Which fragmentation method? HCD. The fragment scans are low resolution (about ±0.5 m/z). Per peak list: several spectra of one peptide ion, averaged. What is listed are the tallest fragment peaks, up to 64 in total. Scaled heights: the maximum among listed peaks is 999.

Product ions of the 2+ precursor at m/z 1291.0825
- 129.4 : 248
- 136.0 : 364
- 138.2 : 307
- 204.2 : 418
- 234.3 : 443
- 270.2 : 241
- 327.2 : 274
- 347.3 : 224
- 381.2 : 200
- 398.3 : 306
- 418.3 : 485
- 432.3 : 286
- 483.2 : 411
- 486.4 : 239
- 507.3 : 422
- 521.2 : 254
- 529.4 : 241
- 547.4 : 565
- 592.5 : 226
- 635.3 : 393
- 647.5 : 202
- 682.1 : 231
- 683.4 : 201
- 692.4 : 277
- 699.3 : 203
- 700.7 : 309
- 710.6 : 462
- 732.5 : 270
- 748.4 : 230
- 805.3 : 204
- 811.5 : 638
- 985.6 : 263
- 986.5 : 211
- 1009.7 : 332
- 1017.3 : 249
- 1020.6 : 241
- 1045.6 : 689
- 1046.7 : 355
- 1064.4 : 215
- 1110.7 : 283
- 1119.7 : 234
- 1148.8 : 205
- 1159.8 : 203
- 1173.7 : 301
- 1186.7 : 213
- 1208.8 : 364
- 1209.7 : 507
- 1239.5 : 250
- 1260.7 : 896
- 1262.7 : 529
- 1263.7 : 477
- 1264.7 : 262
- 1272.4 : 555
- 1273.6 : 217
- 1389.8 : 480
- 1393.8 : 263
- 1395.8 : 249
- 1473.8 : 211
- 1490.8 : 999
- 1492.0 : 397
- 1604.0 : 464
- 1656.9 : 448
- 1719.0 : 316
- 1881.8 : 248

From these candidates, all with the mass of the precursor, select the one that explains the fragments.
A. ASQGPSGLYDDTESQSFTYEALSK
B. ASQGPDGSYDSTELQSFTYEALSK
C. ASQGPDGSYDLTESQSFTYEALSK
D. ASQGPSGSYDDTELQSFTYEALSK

C. Matched ions (b and y): 12 for A, 13 for B, 16 for C and 9 for D.

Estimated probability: 99%
What each peak is: y_2 at 234.3, y_3 at 347.3, y_4 at 418.3, y_5 at 547.4, y_6 at 710.6, y_7 at 811.5, y_9 at 1045.6, y_10 at 1173.7, y_11 at 1260.7, y_12 at 1389.8, y_13 at 1490.8, y_14 at 1604.0, y_15 at 1719.0, y_16 at 1881.8, y_20++ at 1119.7, y_5-H2O at 529.4, y_13-NH3 at 1473.8, y_20-H2O++ at 1110.7, b_3-NH3 at 270.2, b_4-NH3 at 327.2, y_9 M+1 at 1046.7, y_13 M+1 at 1492.0